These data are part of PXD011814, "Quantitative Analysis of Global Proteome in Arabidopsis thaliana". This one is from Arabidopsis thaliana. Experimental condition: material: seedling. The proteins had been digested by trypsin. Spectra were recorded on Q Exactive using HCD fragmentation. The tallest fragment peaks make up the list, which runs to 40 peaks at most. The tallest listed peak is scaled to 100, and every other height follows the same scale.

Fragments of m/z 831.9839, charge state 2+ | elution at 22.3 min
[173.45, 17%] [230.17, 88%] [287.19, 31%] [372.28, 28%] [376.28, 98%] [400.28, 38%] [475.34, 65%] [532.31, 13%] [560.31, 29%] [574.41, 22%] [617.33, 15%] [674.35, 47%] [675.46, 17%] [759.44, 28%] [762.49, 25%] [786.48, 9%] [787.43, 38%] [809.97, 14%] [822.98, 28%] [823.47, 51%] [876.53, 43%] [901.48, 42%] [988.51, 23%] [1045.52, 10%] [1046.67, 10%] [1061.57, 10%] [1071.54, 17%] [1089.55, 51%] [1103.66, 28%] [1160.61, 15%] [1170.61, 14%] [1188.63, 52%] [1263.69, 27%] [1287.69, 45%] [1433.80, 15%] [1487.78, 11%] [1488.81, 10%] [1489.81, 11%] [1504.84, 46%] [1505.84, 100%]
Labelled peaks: 376.28 (y1 +K[TMT6plex]) | 475.34 (y2 +V) | 574.41 (y3 +V) | 675.46 (y4 +T) | 762.49 (y5 +S) | 876.53 (y6 +N) | 1103.66 (y9 +GGI) | 1263.69 (y10 +C[Carbamidomethyl]) | 287.19 (b1 +[TMT6plex]-G) | 400.28 (b2 +L) | 560.31 (b3 +C[Carbamidomethyl]) | 617.33 (b4 +G) | 674.35 (b5 +G) | 787.43 (b6 +I) | 901.48 (b7 +N) | 988.51 (b8 +S) | 1089.55 (b9 +T) | 1188.63 (b10 +V) | 1287.69 (b11 +V) | 1071.54 (b9-H2O) | 1170.61 (b10-H2O) | 372.28 (a2) | 532.31 (a3) | 759.44 (a6) | 822.98 (precursor-H2O++) | 823.47 (precursor-NH3++) | 230.17 (whole tag)
Likeliest peptide: [TMT6plex]-GLC[Carbamidomethyl]GGINSTVVK[TMT6plex]
ID confidence: confident
Close rivals: n/a
Calculated monoisotopic mass: 1661.9540 Da | Intensity explained: 78% | Bonds covered: 11 of 11